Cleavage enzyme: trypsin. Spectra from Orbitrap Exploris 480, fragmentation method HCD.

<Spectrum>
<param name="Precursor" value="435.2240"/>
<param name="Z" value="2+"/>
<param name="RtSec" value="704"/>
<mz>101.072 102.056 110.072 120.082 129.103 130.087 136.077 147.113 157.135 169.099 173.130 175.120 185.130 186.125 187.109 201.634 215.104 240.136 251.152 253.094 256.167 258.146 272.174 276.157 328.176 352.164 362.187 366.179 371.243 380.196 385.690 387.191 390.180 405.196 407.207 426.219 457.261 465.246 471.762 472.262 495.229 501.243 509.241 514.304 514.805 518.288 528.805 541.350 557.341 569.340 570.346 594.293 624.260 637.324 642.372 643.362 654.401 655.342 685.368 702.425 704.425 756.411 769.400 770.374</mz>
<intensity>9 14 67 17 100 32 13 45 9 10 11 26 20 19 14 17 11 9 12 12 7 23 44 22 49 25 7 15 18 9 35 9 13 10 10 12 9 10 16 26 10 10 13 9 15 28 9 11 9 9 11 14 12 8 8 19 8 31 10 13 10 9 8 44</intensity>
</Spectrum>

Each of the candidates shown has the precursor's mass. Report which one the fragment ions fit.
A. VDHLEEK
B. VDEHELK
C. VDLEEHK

A
Matched fragment ions of the b and y series: 12 for A, 6 for B and 6 for C.

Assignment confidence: near certain, 99%
Fragment assignments:
102.056  E immonium
110.072  H immonium
129.103  y1-H2O
130.087  y1-NH3
147.113  y1
187.109  a2
215.104  b2
251.152  internal HL
253.094  internal DH
258.146  y2-H2O
276.157  y2
328.176  y5(2+)
352.164  b3
362.187  internal HLE-H2O
366.179  internal DHL
380.196  internal HLE
385.690  y6(2+)
387.191  y3-H2O
405.196  y3
426.219  parent-H2O(2+)
465.246  b4
509.241  internal HLEE
518.288  y4
594.293  b5
655.342  y5
770.374  y6